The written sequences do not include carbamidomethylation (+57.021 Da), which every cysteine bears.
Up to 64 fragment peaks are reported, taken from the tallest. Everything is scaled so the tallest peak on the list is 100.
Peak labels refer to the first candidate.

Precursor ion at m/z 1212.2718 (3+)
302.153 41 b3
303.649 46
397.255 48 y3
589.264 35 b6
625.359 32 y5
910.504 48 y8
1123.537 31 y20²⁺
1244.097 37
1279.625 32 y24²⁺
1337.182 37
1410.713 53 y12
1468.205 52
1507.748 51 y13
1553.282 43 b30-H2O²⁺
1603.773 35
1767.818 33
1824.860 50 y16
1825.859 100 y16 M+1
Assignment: AMVETGIDFLAAGIGNIHGPYPANWEGLDLDHLK (probable, 90%)
Modifications: none; Chemical formula: C165H248N42O49S; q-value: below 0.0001; From protein: Fructose-bisphosphate aldolase (fba, Q9ZES7); Position in protein: 61-94; Protein's organism: Streptococcus mutans; Neutral mass: 3633.794 Da

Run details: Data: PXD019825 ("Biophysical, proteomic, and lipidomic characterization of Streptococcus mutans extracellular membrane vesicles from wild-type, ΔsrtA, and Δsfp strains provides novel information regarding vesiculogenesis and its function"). Source organism: Streptococcus mutans serotype C. Sample details: material: cytoplasmic membrane; medium: Terleckyj defined medium; genotype: sfp deletion. Proteolysis: trypsin. Measured on Q Exactive HF.